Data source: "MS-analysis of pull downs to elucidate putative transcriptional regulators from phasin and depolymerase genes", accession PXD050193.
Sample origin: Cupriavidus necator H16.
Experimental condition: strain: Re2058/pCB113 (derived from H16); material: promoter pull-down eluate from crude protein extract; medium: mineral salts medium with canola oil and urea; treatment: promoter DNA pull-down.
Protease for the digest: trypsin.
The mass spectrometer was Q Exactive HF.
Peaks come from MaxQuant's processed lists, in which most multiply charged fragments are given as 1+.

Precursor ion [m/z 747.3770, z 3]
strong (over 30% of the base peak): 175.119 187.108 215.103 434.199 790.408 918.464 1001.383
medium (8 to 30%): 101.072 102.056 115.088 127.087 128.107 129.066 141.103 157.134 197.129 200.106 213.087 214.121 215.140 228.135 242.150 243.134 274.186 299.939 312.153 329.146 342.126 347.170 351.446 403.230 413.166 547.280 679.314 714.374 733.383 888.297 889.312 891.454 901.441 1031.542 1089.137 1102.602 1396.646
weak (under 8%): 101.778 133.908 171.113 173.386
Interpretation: DVNPDEAVAVGAAIQGSVLSGDR
Assignment confidence: near certain, 99%
Competing matches: -
Formula: C93H154N28O36
Explained intensity: 66%
Backbone bonds with an ion: 11 of 22
Protein match: Chaperone protein DnaK (dnaK, Q0K757)
Protein's organism: Cupriavidus necator
Residues whose order the peaks leave open: D1-V2, P4-A12, S17-V18, G21-D22
Fragment annotation:
Q immonium: 101.072
E immonium: 102.056
int(GA): 129.066
int(AV): 171.113
y1: 175.119
a2: 187.108
int(PD): 213.087
int(VN): 214.121
b2: 215.103
int(AVG): 228.135
int(IQ): 242.150
b3: 329.146
y3: 347.170
int(PDEA): 413.166
y4: 434.199
y5: 547.280
y7: 733.383
y8: 790.408
y9-NH3: 901.441
y9: 918.464
y10: 1031.542
y11: 1102.602